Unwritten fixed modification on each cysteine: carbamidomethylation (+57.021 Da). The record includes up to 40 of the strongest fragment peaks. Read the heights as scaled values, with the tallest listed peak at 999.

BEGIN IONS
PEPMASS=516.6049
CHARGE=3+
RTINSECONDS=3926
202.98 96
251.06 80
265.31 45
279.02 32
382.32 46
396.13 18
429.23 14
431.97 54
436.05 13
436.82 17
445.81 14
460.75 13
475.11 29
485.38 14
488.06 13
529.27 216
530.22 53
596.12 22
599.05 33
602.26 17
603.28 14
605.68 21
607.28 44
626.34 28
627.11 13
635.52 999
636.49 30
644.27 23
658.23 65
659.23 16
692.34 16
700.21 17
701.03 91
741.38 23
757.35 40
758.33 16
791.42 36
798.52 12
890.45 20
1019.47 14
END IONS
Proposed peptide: FMGSRIVVEPARGE
Estimated probability: 99%
Modified residues: none | Bonds covered: 6 of 13 | Source protein: Pre-mRNA-splicing factor srp2 (srp2, P78814) | Organism: Schizosaccharomyces pombe | Measured neutral mass: 1546.793 Da
Explained peaks: 529.27 [y5] | 265.31 [y5^2] | 658.23 [y6] | 757.35 [y7] | 607.28 [y11^2] | 635.52 [y12^2] | 279.02 [b2] | 692.34 [b6] | 791.42 [b7] | 890.45 [b8] | 1019.47 [b9] | 626.34 [y12-18^2] | 251.06 [a2] | 701.03 [b13^2 or y13^2] | 530.22 [y5 M+1] | 659.23 [y6 M+1] | 758.33 [y7 M+1]

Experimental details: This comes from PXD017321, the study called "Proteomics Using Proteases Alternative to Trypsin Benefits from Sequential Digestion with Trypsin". The sample material stems from Schizosaccharomyces pombe OY26. Cells lysed in RIPA with protease inhibitors, short in-gel run on 4-12% Bis-Tris gel, reduction/alkylation, in-gel digestion (AspN or GluC, 16 h), C18 StageTip desalting; nanoLC C18 110 min gradient, Orbitrap Elite, top-20 CID in ion trap. Enzyme used for proteolysis: Glu-C. Acquisition details: instrument LTQ Orbitrap Elite, fragmentation CID. Expect fragment mass errors of up to 0.5 m/z.